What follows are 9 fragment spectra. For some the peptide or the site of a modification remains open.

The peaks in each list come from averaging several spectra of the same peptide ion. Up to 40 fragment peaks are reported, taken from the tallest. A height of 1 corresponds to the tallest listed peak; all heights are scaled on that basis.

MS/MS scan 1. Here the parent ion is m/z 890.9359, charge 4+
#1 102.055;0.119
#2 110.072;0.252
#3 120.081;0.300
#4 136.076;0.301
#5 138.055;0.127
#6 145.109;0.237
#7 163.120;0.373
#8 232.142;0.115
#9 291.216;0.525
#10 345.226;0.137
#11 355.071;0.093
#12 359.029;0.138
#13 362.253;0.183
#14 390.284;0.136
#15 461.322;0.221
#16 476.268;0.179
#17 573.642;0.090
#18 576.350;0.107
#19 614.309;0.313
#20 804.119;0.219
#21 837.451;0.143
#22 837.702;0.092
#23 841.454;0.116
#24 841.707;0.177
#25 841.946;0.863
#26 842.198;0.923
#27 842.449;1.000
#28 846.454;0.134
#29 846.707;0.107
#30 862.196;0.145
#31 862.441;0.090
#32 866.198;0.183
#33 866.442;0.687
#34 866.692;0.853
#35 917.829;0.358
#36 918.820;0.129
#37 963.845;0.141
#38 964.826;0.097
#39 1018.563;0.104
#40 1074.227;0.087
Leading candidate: (+144.10)-SLMS(+79.97)S(+79.97)PEDLTK(+144.10)DFEELK(+144.10)AEEIDVAK(+144.10) - medium, 75%; else (+144.10)-SLMSS(+79.97)PEDLT(+79.97)K(+144.10)DFEELK(+144.10)AEEIDVAK(+144.10) - very low, 10%
These differ only in where the modification sits.
Protein's organism: Mus musculus
Fragment assignments, taking the likeliest candidate:
| m/z | ion |
|---|---|
| 866.692 | precursor-H3PO4^4 M+1 |
| 866.442 | precursor-H3PO4^4 |
| 291.216 | y1 |
| 917.829 | y20^3 |
| 120.081 | F immonium |
| 145.109 | whole tag |
| 461.322 | y3 |
| 804.119 | y17^3 |
| 362.253 | y2 |
| 476.268 | b3 |
| 345.226 | b2 |
| 102.055 | E immonium |
| 232.142 | b1 |
| 576.350 | y4 |
| 1018.563 | y8 |

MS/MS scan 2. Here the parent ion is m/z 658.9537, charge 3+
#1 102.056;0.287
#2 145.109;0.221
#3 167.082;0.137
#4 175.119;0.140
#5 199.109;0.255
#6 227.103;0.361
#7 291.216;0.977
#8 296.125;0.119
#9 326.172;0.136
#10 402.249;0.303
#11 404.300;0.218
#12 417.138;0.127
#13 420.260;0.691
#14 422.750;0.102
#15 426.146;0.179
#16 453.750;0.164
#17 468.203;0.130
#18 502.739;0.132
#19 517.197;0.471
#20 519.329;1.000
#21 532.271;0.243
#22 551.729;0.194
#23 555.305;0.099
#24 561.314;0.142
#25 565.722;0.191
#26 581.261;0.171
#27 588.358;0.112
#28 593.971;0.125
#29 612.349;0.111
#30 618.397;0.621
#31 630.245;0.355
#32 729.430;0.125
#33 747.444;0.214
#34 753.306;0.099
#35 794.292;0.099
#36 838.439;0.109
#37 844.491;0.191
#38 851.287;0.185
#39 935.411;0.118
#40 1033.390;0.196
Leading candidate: (+144.10)-RS(+79.97)S(+79.97)SELS(+79.97)PEVVEK(+144.10) - low, 50%; else (+144.10)-RSS(+79.97)S(+79.97)ELS(+79.97)PEVVEK(+144.10) - very low, 30%; else (+144.10)-RS(+79.97)SS(+79.97)ELS(+79.97)PEVVEK(+144.10) - very low, 20%
These differ only in where the modification sits.
Protein's organism: Mus musculus
Fragment assignments, taking the likeliest candidate:
| m/z | ion |
|---|---|
| 519.329 | y3 |
| 291.216 | y1 |
| 420.260 | y2 |
| 618.397 | y4 |
| 517.197 | b7-H3PO4^2 |
| 227.103 | internal PE |
| 630.245 | b9-H3PO4^2 |
| 402.249 | y2-H2O |
| 102.056 | E immonium |
| 199.109 | internal PE-CO |
| 145.109 | whole tag |
| 747.444 | y5 |
| 1033.390 | b7-H3PO4 |
| 565.722 | b8-H3PO4^2 |
| 844.491 | y6 |
| 851.287 | b5 |
| 426.146 | b5^2 |
| 326.172 | internal PEV |
| 417.138 | b5-H2O^2 |
| 729.430 | y5-H2O |
| 422.750 | y6^2 |
| 753.306 | b5-H3PO4 |

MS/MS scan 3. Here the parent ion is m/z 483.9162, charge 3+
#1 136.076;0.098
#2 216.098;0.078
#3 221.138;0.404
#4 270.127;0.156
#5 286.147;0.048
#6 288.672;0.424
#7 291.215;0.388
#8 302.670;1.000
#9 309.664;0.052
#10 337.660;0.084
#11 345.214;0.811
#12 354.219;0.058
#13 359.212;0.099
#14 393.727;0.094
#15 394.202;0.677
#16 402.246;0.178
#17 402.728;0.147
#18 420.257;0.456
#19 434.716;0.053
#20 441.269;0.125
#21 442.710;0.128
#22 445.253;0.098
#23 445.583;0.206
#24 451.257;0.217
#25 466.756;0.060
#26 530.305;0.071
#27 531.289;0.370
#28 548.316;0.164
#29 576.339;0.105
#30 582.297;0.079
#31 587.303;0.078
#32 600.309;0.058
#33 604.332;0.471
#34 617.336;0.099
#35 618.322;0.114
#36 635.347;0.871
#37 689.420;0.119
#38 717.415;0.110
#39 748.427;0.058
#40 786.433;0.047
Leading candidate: (+144.10)-RAS(+79.97)YISQEK(+144.10) - high, 99%
Molecular formula: C54[13C]6H101N16[15N]2O21P
Backbone bonds with an ion: 6 of 8
Fragment assignments:
| m/z | ion |
|---|---|
| 302.670 | b4-H3PO4^2 |
| 635.347 | y4 |
| 604.332 | b4-H3PO4 |
| 420.257 | y2 |
| 221.138 | b3-H3PO4^2 |
| 291.215 | y1 |
| 531.289 | y3-NH3 |
| 451.257 | precursor-H3PO4^3 |
| 402.246 | y2-H2O |
| 548.316 | y3 |
| 270.127 | b3^2 |
| 402.728 | b6-H3PO4^2 |
| 442.710 | b6-H2O^2 |
| 441.269 | b3-H3PO4 |
| 618.322 | y4-NH3 |
| 717.415 | b5-H3PO4 |
| 617.336 | y4-H2O |
| 359.212 | b5-H3PO4^2 |
| 136.076 | Y immonium |
| 216.098 | internal SQ |
| 530.305 | y3-H2O |
| 466.756 | b7-H3PO4^2 |
| 748.427 | y5 |
| 309.664 | y4-NH3^2 |

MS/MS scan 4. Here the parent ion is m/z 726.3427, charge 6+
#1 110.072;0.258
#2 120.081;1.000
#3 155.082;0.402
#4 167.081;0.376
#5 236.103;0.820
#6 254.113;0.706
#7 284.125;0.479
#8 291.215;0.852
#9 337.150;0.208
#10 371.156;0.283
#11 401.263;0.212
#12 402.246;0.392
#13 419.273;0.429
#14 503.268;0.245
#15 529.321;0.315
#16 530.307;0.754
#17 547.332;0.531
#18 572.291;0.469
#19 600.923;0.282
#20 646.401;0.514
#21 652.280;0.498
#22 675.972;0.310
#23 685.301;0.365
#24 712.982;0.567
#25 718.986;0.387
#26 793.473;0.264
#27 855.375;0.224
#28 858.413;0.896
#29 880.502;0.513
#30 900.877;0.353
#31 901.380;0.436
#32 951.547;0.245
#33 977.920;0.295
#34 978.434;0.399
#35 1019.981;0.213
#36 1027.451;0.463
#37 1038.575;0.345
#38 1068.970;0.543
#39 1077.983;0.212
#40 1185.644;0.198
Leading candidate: (+144.10)-SRDS(+79.97)PTGSSGSFHLC(+57.02)PGVTPSSIVPGESC(+57.02)FSASFVQQK(+144.10) - very low, 35%; else (+144.10)-SRDSPTGSSGS(+79.97)FHLC(+57.02)PGVTPSSIVPGESC(+57.02)FSASFVQQK(+144.10) - very low, 25%; else (+144.10)-SRDSPTGSS(+79.97)GSFHLC(+57.02)PGVTPSSIVPGESC(+57.02)FSASFVQQK(+144.10) - very low, 15%; else (+144.10)-SRDSPTGS(+79.97)SGSFHLC(+57.02)PGVTPSSIVPGESC(+57.02)FSASFVQQK(+144.10) - very low, 10%
These differ only in where the modification sits.
Protein's organism: Mus musculus
Fragment assignments, taking the likeliest candidate:
| m/z | ion |
|---|---|
| 120.081 | F immonium |
| 858.413 | y14^2 |
| 291.215 | y1 |
| 530.307 | y3-NH3 |
| 1068.970 | b19-H2O^2 |
| 547.332 | y3 |
| 646.401 | y4 |
| 880.502 | y6 |
| 652.280 | b17^3 |
| 284.125 | internal PGE |
| 572.291 | b4-H3PO4 |
| 1027.451 | b18^2 |
| 901.380 | b15^2 M+1 |
| 419.273 | y2 |
| 155.082 | internal PG |
| 978.434 | b17^2 M+1 |
| 402.246 | y2-NH3 |
| 718.986 | b19^3 |
| 685.301 | b18^3 |
| 900.877 | b15^2 |
| 1038.575 | y8 |
| 529.321 | y3-H2O |
| 977.920 | b17^2 |
| 371.156 | internal PGES |
| 600.923 | b15^3 |
| 793.473 | y5 |
| 110.072 | H immonium |
| 503.268 | b3 |
| 951.547 | y7 |
| 401.263 | y2-H2O |
| 1077.983 | b19^2 |
| 1185.644 | y9 |

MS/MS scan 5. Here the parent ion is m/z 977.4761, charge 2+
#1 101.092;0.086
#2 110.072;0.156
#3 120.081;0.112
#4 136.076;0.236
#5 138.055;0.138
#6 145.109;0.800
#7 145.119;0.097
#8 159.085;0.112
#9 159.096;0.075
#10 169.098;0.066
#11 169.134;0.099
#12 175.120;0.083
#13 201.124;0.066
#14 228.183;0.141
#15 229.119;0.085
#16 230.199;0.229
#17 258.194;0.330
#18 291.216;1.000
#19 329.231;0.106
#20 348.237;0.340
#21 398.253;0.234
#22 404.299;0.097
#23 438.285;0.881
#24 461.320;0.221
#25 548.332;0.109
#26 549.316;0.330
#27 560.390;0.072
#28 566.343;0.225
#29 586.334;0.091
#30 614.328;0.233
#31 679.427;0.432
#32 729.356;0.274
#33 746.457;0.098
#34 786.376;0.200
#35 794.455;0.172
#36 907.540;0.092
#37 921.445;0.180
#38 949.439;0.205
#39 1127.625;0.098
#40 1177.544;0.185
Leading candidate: (+144.10)-LAS(+79.97)TDDGYIDLQFK(+144.10) - fairly high, 95%; else (+144.10)-LAST(+79.97)DDGYIDLQFK(+144.10) - very low, 5%
These differ only in where the modification sits.
Molecular formula: C79[13C]6H133N18[15N]2O30P
Backbone bonds with an ion: 9 of 13
Protein's organism: Mus musculus
Fragment assignments, taking the likeliest candidate:
| m/z | ion |
|---|---|
| 291.216 | y1 |
| 438.285 | y2 |
| 145.109 | whole tag |
| 679.427 | y4 |
| 549.316 | y3-NH3 |
| 258.194 | b1 |
| 729.356 | b6-H3PO4 |
| 136.076 | Y immonium |
| 398.253 | b3-H3PO4 |
| 614.328 | b5-H3PO4 |
| 230.199 | a1 |
| 566.343 | y3 |
| 949.439 | b8-H3PO4 |
| 786.376 | b7-H3PO4 |
| 1177.544 | b10-H3PO4 |
| 794.455 | y5 |
| 120.081 | F immonium |
| 548.332 | y3-H2O |
| 329.231 | b2 |
| 1127.625 | y8 |
| 907.540 | y6 |
| 229.119 | internal ID |
| 201.124 | internal ID-CO |

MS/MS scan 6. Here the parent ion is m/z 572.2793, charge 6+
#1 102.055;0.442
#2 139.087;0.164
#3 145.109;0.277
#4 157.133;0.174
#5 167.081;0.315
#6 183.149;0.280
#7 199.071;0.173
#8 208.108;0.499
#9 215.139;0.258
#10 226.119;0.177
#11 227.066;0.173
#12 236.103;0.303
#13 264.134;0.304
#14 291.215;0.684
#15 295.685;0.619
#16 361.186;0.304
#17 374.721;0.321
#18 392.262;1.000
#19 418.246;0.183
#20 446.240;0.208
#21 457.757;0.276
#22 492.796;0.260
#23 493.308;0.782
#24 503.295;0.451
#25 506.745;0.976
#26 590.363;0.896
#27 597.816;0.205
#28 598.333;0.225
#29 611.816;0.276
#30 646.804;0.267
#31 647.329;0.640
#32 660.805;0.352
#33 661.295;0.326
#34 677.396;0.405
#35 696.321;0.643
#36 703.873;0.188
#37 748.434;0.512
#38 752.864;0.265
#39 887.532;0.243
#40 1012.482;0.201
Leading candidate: (+144.10)-HQVRT(+79.97)PS(+79.97)PLALEDTVELSS(+79.97)PPLSPTTK(+144.10) - low, 40%; else (+144.10)-HQVRT(+79.97)PS(+79.97)PLALEDT(+79.97)VELSSPPLSPTTK(+144.10) - very low, 25%; else (+144.10)-HQVRT(+79.97)PS(+79.97)PLALEDTVELS(+79.97)SPPLSPTTK(+144.10) - very low, 20%
These differ only in where the modification sits.
Protein's organism: Mus musculus
Fragment assignments, taking the likeliest candidate:
| m/z | ion |
|---|---|
| 392.262 | y2 |
| 506.745 | b7-H3PO4^2 |
| 590.363 | y4 |
| 493.308 | y3 |
| 291.215 | y1 |
| 696.321 | b10^2 |
| 647.329 | b10-H3PO4^2 |
| 295.685 | y4^2 |
| 748.434 | b5-H3PO4 |
| 102.055 | E immonium |
| 677.396 | y5 |
| 660.805 | b9^2 |
| 661.295 | b9^2 M+1 |
| 374.721 | b5-H3PO4^2 |
| 145.109 | whole tag |
| 611.816 | b9-H3PO4^2 |
| 752.864 | b11^2 |
| 492.796 | y8^2 |
| 887.532 | y7 |
| 1012.482 | b7-H3PO4 |
| 703.873 | b11-H3PO4^2 |

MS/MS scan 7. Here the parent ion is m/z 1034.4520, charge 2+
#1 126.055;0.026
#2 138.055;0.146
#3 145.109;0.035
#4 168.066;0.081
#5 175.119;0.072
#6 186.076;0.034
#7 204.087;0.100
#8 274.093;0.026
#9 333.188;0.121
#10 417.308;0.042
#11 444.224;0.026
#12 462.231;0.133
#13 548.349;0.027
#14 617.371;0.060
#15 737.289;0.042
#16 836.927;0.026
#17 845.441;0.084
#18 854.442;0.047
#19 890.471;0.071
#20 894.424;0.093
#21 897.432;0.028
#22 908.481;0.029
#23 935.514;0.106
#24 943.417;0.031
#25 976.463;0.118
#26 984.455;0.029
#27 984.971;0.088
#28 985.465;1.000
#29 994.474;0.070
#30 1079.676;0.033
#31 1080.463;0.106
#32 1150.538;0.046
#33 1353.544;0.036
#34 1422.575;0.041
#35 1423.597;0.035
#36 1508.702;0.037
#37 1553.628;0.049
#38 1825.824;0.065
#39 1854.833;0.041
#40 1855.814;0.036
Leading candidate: (+144.10)-K(+144.10)MS(+79.97)GTDLTEC(+57.02)DEASR - fairly high, 95%
Molecular formula: C73[13C]6H135N22[15N]2O34PS2
Backbone bonds with an ion: 7 of 14
Protein's organism: Mus musculus
Fragment assignments:
| m/z | ion |
|---|---|
| 985.465 | precursor-H3PO4^2 |
| 462.231 | y4 |
| 333.188 | y3 |
| 1080.463 | y9 |
| 175.119 | y1 |
| 890.471 | b6-H3PO4 |
| 617.371 | b3-H3PO4 |
| 1553.628 | y14-H3PO4 |
| 737.289 | y6 |
| 417.308 | b1 |
| 1422.575 | y13-H3PO4 |
| 1508.702 | b11-H3PO4 |
| 145.109 | whole tag |
| 1423.597 | y13-H3PO4 M+1 |
| 548.349 | b2 |
| 444.224 | y4-H2O |

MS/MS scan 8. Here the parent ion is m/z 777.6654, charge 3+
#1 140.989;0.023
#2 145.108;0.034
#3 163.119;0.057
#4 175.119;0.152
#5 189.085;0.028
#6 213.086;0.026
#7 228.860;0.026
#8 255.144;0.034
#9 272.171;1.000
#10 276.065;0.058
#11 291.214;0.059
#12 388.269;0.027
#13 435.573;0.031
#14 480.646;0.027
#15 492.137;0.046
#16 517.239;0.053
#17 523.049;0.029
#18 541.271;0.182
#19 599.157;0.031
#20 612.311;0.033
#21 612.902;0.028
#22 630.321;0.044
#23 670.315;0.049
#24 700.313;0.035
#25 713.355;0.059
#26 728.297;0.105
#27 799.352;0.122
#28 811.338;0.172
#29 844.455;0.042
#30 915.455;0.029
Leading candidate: (+144.10)-SSS(+79.97)EITLSEC(+57.02)DVEEPGDPR - very low, 35%; else (+144.10)-SS(+79.97)SEITLSEC(+57.02)DVEEPGDPR - very low, 30%; else (+144.10)-S(+79.97)SSEITLSEC(+57.02)DVEEPGDPR - very low, 25%
These differ only in where the modification sits.
Protein's organism: Mus musculus
Fragment assignments, taking the likeliest candidate:
| m/z | ion |
|---|---|
| 272.171 | y2 |
| 541.271 | y5 |
| 811.338 | b6-H2O |
| 175.119 | y1 |
| 799.352 | y7 |
| 728.297 | b5 |
| 276.065 | internal C(+57.02)D |
| 517.239 | b4-H3PO4 |
| 670.315 | y6 |
| 492.137 | internal SEC(+57.02)D |
| 630.321 | b5-H3PO4 |
| 844.455 | b7-H3PO4 |
| 255.144 | y2-NH3 |
| 145.108 | whole tag |
| 213.086 | internal DP |

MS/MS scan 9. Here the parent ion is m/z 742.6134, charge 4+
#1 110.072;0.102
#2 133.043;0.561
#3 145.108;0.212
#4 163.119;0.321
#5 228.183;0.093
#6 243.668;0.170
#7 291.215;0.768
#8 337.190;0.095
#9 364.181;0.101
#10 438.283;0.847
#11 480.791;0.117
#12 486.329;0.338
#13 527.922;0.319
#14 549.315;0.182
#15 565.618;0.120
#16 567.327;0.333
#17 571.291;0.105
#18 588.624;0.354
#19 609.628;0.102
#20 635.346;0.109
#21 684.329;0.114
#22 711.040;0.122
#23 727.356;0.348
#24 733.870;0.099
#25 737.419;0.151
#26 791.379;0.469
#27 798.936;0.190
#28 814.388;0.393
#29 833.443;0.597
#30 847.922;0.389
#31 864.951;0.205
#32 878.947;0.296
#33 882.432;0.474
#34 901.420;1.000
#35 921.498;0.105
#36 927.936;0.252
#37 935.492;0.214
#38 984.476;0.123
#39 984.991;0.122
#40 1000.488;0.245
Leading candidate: (+144.10)-K(+144.10)S(+79.97)PSEARQDVDLC(+57.02)LVSSC(+57.02)EFK(+144.10) - high, 98%
Molecular formula: C114[13C]9H204N32[15N]3O43PS2
Backbone bonds with an ion: 12 of 20
Protein's organism: Mus musculus
Fragment assignments:
| m/z | ion |
|---|---|
| 901.420 | y6 |
| 438.283 | y2 |
| 291.215 | y1 |
| 133.043 | C(cam) immonium |
| 791.379 | b11^2 |
| 814.388 | y5 |
| 847.922 | b12^2 |
| 727.356 | y4 |
| 486.329 | b2-H3PO4 |
| 567.327 | y3 |
| 527.922 | b11^3 |
| 878.947 | b13-H3PO4^2 |
| 927.936 | b13^2 |
| 1000.488 | y7 |
| 935.492 | b14-H3PO4^2 |
| 145.108 | whole tag |
| 798.936 | b12-H3PO4^2 |
| 549.315 | y3-H2O |
| 243.668 | b2-H3PO4^2 |
| 984.476 | b14^2 |
| 984.991 | b14^2 M+1 |
| 565.618 | b12^3 |
| 684.329 | b9^2 |
| 635.346 | b9-H3PO4^2 |
| 364.181 | y4^2 |
| 733.870 | b10^2 |

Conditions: Taxonomy: Mus musculus. The data were collected using HCD fragmentation.